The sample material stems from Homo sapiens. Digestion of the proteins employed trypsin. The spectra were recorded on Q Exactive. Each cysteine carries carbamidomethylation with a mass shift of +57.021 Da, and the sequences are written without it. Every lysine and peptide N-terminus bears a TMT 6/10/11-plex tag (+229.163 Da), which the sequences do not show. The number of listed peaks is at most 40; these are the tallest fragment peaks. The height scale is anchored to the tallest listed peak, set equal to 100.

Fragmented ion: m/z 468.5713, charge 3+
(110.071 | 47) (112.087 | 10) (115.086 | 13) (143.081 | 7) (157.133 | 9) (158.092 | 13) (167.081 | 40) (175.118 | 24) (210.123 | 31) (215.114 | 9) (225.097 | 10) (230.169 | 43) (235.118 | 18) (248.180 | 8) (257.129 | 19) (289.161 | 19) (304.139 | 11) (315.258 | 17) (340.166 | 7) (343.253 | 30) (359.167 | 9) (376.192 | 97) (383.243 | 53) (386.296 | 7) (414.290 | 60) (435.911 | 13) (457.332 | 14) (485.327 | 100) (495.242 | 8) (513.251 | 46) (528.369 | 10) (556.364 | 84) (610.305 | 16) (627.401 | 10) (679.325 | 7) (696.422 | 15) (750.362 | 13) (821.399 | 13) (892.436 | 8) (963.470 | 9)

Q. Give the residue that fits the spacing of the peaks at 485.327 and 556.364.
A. The gap is 71.037, which matches alanine (A), residue mass 71.037.

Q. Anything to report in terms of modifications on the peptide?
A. Yes. To be listed: phosphorylation on S6.

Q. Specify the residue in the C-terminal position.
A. R, arginine.

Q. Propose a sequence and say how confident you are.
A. LAAAAS[+79.9663]PHSGGR [0.99]

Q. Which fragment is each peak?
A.
| m/z | ion |
|---|---|
| 110.07 | Imm-H |
| 112.09 | Imm-R-NH3 |
| 115.09 | int. AA-CO |
| 143.08 | int. AA |
| 158.09 | y1-NH3 |
| 175.12 | y1 |
| 215.11 | y2-NH3 |
| 225.10 | int. HS |
| 230.17 | intact tag |
| 235.12 | int. PH |
| 257.13 | y5++ |
| 289.16 | y3 |
| 315.26 | a1 |
| 340.17 | y7-H3PO4++ |
| 343.25 | b1 |
| 359.17 | y4-NH3 |
| 376.19 | y4 |
| 386.30 | a2 |
| 414.29 | b2 |
| 435.91 | parent-H3PO4+++ |
| 457.33 | a3 |
| 485.33 | b3 |
| 495.24 | y5-H2O |
| 513.25 | y5 |
| 528.37 | a4 |
| 556.36 | b4 |
| 610.31 | y6 |
| 627.40 | b5 |
| 679.33 | y7-H3PO4 |
| 696.42 | b6-H3PO4 |
| 750.36 | y8-H3PO4 |
| 821.40 | y9-H3PO4 |
| 892.44 | y10-H3PO4 |
| 963.47 | y11-H3PO4 |